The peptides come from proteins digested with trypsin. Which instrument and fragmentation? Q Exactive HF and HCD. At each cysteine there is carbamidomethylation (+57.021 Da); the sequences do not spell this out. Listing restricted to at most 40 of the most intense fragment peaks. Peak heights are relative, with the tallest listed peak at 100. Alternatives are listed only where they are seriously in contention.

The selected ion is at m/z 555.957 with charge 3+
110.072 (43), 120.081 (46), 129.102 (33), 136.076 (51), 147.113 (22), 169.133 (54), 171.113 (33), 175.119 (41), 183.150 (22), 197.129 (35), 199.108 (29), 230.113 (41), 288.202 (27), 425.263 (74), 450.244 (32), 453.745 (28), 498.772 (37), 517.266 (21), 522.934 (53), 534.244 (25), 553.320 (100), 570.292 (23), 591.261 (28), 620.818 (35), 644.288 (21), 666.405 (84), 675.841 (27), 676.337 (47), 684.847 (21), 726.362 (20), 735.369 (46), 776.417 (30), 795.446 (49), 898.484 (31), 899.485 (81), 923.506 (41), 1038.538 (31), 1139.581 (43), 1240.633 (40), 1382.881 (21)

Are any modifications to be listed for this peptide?
No, none.

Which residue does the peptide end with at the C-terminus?
Residue: arginine (R).

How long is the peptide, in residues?
Number of residues: 14.

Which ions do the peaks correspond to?
110.072 imm H
169.133 a2
171.113 int(PT-CO)
175.119 y1
197.129 b2
199.108 int(PT)
230.113 int(TQ)
288.202 y2
425.263 y3
453.745 y7-NH3++
522.934 y13+++
553.320 y4
570.292 y9++
620.818 y10++
644.288 int(PTQTTD)
666.405 y5
675.841 y11-H2O++
676.337 y11-NH3++
684.847 y11++
726.362 y12-H2O++
735.369 y12++
795.446 y6
923.506 y7
1038.538 y8
1139.581 y9
1240.633 y10

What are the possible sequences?
VPTQTTDQELQHLR (prob. 99%)